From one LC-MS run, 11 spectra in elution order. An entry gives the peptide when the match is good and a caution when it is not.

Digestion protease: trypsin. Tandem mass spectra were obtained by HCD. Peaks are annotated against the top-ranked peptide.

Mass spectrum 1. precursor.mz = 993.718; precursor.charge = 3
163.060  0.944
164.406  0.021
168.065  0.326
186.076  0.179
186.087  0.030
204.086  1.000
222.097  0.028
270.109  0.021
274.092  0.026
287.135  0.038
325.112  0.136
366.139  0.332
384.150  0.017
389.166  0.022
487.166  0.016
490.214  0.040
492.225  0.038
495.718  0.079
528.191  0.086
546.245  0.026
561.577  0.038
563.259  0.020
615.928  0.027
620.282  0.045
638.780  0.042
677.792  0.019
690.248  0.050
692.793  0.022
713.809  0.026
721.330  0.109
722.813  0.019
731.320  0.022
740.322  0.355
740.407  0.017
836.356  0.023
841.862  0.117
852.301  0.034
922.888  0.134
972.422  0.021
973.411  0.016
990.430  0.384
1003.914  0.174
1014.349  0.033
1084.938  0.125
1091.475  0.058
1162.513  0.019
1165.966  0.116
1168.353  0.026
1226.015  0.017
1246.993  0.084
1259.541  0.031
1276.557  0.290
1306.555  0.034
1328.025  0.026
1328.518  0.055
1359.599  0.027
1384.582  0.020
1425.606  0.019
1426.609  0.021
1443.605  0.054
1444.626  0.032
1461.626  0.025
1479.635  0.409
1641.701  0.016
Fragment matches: 492.225 (y4), 563.259 (y5 +A), 620.282 (y6 +G), 721.330 (y7 +T), 836.356 (y8 +D), 990.430 (y10 +PG), 495.718 (y10++), 1091.475 (y11 +T), 546.245 (y11++), 1162.513 (y12 +A), 186.087 (b2 +NA), 287.135 (b3 +T), 972.422 (y10-H2O), 973.411 (y10-NH3), 270.109 (b3-NH3), 168.065 (oxonium HexNAc-2H2O), 186.076 (oxonium HexNAc-H2O), 204.086 (oxonium HexNAc), 366.139 (oxonium HexHexNAc), 528.191 (oxonium Hex2HexNAc), 561.577 (Y2+++), 638.780 (Y0++), 740.322 (Y1++), 841.862 (Y2++), 922.888 (Y3++), 1003.914 (Y4++), 1084.938 (Y5++), 1276.557 (Y0), 1479.635 (Y1)
Putative peptide: NATPGDTGAGC(+57.02)QK carrying about 1703 Da of N-glycan of unsettled composition - 90%

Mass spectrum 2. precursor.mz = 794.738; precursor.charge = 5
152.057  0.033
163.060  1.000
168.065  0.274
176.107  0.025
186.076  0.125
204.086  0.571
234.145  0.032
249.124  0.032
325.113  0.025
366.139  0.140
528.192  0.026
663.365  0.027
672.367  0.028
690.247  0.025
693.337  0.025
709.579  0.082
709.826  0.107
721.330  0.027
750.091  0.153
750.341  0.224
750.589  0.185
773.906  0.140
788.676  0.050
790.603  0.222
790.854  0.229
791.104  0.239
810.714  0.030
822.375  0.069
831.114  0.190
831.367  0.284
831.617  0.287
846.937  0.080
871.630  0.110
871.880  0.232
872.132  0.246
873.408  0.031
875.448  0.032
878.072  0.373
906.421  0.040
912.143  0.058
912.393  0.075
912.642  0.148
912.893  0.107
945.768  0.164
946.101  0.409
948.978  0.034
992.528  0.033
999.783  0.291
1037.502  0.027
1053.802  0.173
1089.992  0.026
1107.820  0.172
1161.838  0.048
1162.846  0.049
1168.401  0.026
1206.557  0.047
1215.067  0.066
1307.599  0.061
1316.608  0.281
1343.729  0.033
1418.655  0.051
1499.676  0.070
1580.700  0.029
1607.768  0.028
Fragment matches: no ion series assigned
Putative peptide: unknown

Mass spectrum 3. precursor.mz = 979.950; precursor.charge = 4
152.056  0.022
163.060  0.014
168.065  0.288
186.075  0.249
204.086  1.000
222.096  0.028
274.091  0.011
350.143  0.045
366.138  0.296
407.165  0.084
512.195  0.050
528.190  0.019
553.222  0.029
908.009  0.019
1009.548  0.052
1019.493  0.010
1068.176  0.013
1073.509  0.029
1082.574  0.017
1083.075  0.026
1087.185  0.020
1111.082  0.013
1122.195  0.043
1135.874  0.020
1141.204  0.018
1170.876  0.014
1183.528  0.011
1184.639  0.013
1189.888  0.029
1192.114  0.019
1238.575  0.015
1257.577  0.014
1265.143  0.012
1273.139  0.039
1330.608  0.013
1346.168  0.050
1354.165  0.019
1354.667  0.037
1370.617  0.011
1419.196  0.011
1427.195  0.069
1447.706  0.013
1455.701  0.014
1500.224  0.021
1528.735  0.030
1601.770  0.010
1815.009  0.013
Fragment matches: no ion series assigned
Putative peptide: unidentified

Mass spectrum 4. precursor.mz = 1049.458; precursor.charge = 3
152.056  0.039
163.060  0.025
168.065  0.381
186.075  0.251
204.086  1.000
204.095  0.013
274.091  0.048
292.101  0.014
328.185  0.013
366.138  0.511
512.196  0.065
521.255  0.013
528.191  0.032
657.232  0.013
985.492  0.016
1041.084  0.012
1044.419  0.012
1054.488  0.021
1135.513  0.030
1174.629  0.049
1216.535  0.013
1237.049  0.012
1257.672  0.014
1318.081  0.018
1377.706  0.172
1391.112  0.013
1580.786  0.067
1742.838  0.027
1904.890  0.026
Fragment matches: 521.255 (y5), 328.185 (b3 +IVD), 168.065 (oxonium HexNAc-2H2O), 186.075 (oxonium HexNAc-H2O), 204.086 (oxonium HexNAc), 366.138 (oxonium HexHexNAc), 512.196 (oxonium HexHexNAcFuc), 528.191 (oxonium Hex2HexNAc), 1174.629 (Y0), 1377.706 (Y1), 1580.786 (Y2), 1742.838 (Y3), 1904.890 (Y4)
Putative peptide: IVDVNLTSEGK plus an N-glycan near 1972 Da; its composition is open - 90%

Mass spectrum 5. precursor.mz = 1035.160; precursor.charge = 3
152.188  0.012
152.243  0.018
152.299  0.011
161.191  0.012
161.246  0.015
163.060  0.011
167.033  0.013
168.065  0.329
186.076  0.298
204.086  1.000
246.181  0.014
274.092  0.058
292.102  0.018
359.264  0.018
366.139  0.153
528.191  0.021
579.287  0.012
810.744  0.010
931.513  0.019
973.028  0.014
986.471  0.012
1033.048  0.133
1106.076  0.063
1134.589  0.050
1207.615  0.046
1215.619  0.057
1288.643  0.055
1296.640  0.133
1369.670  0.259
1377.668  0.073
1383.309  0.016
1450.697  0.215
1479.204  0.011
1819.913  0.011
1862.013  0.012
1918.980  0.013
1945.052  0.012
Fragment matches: no ion series assigned
Putative peptide: no reliable match

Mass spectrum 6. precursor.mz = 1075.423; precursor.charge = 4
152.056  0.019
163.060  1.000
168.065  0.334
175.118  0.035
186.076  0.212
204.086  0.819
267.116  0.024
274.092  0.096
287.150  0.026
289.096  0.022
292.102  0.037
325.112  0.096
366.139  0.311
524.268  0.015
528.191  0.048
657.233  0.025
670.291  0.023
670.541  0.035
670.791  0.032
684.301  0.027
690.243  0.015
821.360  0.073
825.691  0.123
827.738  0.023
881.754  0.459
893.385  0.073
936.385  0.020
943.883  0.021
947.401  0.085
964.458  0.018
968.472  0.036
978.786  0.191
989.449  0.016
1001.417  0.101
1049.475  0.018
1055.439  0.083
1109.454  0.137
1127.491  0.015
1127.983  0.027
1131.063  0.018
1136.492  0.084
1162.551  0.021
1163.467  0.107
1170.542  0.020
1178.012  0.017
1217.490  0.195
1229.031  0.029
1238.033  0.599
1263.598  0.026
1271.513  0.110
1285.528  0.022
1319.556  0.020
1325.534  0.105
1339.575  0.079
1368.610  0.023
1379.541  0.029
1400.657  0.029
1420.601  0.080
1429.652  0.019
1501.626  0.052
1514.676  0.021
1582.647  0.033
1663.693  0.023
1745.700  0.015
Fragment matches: 524.268 (y4), 684.301 (y5 +C(+57.02)), 821.360 (y6 +H), 936.385 (y7 +D), 1049.475 (y8 +L), 1162.551 (y9 +L), 1263.598 (y10 +T), 1400.657 (y11 +H), 989.449 (y16++), 267.116 (a2), 168.065 (oxonium HexNAc-2H2O), 186.076 (oxonium HexNAc-H2O), 204.086 (oxonium HexNAc), 366.139 (oxonium HexHexNAc), 528.191 (oxonium Hex2HexNAc), 670.291 (Y2++++), 825.691 (Y1+++), 893.385 (Y2+++), 947.401 (Y3+++), 1001.417 (Y4+++), 1055.439 (Y5+++), 1136.492 (Y0++), 1238.033 (Y1++), 1339.575 (Y2++), 1420.601 (Y3++), 1501.626 (Y4++), 1582.647 (Y5++), 670.541 (Y2++++ M+1), 670.791 (Y2++++ M+2)
Putative peptide: MYNC(+57.02)TTTHTLLDHC(+57.02)TFEK plus an N-glycan near 2027 Da; its composition is open - 90%

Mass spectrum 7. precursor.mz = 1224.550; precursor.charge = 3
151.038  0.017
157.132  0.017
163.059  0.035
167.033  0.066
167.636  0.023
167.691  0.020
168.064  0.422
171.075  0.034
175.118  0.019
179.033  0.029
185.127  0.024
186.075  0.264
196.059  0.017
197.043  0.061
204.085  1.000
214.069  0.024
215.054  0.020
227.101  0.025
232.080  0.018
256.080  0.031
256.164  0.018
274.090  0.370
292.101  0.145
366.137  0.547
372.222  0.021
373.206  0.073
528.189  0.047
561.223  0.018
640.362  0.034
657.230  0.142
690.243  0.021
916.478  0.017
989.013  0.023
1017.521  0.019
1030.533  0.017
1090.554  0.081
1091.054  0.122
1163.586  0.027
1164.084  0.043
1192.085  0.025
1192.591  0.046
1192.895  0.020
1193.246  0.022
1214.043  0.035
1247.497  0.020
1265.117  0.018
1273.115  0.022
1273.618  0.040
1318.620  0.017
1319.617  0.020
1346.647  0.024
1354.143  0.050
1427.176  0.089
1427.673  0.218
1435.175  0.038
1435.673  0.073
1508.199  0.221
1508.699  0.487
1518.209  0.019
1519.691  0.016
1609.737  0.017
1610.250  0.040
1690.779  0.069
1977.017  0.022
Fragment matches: 373.206 (y3 +PEK), 640.362 (y6 +GPL), 916.478 (y8 +FE), 1017.521 (y9 +T), 185.127 (b2 +AL), 256.164 (b3 +A), 157.132 (a2), 168.064 (oxonium HexNAc-2H2O), 186.075 (oxonium HexNAc-H2O), 204.085 (oxonium HexNAc), 274.090 (oxonium NeuAc-H2O), 292.101 (oxonium NeuAc), 366.137 (oxonium HexHexNAc), 528.189 (oxonium Hex2HexNAc), 657.230 (oxonium HexHexNAcNeuAc), 989.013 (Y0++), 1090.554 (Y1++), 1163.586 (Y1+Fuc++), 1192.085 (Y2++), 1265.117 (Y2+Fuc++), 1273.115 (Y3++), 1354.143 (Y4++), 1435.175 (Y5++), 1977.017 (Y0), 227.101 (PE internal), 1091.054 (Y1++ M+1), 1164.084 (Y1+Fuc++ M+1), 1192.591 (Y2++ M+1), 1273.618 (Y3++ M+1), 1435.673 (Y5++ M+1)
Putative peptide: ALAYGEKN(+1694.60)LTFEGPLPEK - 90%

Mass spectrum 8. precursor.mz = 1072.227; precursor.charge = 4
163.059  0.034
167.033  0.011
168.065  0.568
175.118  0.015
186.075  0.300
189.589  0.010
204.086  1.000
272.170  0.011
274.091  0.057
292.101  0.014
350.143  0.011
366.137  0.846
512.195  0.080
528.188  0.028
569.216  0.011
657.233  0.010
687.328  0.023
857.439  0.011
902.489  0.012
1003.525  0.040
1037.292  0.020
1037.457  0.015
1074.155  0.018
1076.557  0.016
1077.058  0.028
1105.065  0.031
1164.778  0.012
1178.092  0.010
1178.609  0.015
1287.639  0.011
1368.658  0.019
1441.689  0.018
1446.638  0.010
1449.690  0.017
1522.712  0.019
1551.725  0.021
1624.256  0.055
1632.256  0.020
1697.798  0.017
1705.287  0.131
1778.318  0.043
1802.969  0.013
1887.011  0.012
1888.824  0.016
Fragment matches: no ion series assigned
Putative peptide: no confident match

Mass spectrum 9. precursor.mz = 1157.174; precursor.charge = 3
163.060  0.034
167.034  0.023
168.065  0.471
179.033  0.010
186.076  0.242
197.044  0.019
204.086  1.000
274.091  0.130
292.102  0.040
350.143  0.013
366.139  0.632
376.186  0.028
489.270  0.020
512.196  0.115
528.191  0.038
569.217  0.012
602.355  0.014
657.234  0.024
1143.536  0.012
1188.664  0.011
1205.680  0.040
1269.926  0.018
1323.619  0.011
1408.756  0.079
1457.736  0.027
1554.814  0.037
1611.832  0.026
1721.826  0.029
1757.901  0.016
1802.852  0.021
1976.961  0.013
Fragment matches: 376.186 (b3 +LDF), 489.270 (b4 +I), 602.355 (b5 +I), 168.065 (oxonium HexNAc-2H2O), 186.076 (oxonium HexNAc-H2O), 204.086 (oxonium HexNAc), 274.091 (oxonium NeuAc-H2O), 292.102 (oxonium NeuAc), 366.139 (oxonium HexHexNAc), 512.196 (oxonium HexHexNAcFuc), 528.191 (oxonium Hex2HexNAc), 657.234 (oxonium HexHexNAcNeuAc), 1205.680 (Y0), 1408.756 (Y1), 1554.814 (Y1+Fuc), 1611.832 (Y2), 1757.901 (Y2+Fuc)
Putative peptide: LDFIILN(+2262.81)ETK at M+1 - 90%

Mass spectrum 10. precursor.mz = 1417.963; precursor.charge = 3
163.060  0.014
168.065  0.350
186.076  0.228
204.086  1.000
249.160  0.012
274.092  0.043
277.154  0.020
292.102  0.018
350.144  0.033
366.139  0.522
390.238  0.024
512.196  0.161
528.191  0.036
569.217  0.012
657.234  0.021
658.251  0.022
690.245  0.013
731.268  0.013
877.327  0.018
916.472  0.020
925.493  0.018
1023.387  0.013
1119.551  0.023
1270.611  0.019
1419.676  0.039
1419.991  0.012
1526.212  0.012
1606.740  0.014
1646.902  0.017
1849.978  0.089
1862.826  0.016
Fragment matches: 916.472 (y9), 277.154 (b2 +YI), 390.238 (b3 +I), 249.160 (a2), 168.065 (oxonium HexNAc-2H2O), 186.076 (oxonium HexNAc-H2O), 204.086 (oxonium HexNAc), 366.139 (oxonium HexHexNAc), 512.196 (oxonium HexHexNAcFuc), 528.191 (oxonium Hex2HexNAc), 925.493 (Y1++), 1646.902 (Y0), 1849.978 (Y1)
Putative peptide: YIIILDPAISGNETK carrying about 2604 Da of N-glycan of unsettled composition, taking the precursor as the M+1 isotope peak - 90%

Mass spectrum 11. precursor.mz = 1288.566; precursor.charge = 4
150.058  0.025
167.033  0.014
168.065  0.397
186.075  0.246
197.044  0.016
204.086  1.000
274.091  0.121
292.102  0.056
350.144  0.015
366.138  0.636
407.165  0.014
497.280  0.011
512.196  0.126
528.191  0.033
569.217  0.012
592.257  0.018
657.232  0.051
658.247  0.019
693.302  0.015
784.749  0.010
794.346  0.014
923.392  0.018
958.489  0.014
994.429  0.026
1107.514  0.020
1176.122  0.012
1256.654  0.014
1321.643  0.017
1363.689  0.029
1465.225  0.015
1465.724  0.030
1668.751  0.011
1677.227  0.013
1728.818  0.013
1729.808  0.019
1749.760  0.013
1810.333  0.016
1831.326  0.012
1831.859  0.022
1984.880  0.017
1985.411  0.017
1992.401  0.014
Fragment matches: 592.257 (y5), 693.302 (y6 +T), 794.346 (y7 +T), 923.392 (y8 +E), 994.429 (y9 +A), 1107.514 (y10 +L), 1321.643 (y12 +TI), 168.065 (oxonium HexNAc-2H2O), 186.075 (oxonium HexNAc-H2O), 204.086 (oxonium HexNAc), 274.091 (oxonium NeuAc-H2O), 292.102 (oxonium NeuAc), 366.138 (oxonium HexHexNAc), 512.196 (oxonium HexHexNAcFuc), 528.191 (oxonium Hex2HexNAc), 657.232 (oxonium HexHexNAcNeuAc), 1363.689 (Y1++), 1465.225 (Y2++), 1465.724 (Y2++ M+1)
Putative peptide: ADDKFVN(+2627.95)VTIVTILAETTSDNEK - 90%